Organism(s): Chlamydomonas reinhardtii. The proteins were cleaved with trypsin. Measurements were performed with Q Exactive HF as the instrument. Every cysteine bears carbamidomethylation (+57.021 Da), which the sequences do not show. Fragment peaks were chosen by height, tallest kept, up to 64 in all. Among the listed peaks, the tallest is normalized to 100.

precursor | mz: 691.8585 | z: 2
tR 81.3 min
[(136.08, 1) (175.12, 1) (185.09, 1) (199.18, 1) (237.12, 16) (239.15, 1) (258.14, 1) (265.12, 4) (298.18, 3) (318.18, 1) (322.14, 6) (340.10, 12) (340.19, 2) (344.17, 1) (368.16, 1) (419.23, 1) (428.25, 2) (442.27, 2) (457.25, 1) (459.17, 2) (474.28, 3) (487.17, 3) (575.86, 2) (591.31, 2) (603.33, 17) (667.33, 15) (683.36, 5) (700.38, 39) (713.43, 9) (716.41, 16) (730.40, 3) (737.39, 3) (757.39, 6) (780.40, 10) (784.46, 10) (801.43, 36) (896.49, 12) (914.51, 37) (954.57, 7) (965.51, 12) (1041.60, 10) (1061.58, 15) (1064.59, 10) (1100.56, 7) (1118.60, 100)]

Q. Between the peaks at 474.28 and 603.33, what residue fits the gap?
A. The gap amounts to 129.05; the matching residue is glutamate (E) at residue mass 129.04.

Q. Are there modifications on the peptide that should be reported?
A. No, none.

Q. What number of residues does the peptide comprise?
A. Residue count: 11.

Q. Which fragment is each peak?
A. y(1) +R (175.12) | y(3) +LW (474.28) | y(4) +E (603.33) | y(5) +P (700.38) | y(6) +T (801.43) | y(7) +L (914.51) | y(8) +F (1061.58) | y(9) +G (1118.60) | b(2) +TY (265.12) | b(3) +G (322.14) | y(2)-17 (344.17) | y(3)-17 (457.25) | y(7)-18 (896.49) | a(2) (237.12) | int. GFL (318.18) | int. PEL (340.19) | imm Y (136.08)

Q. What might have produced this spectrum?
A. TYGFLTPELWR (99%)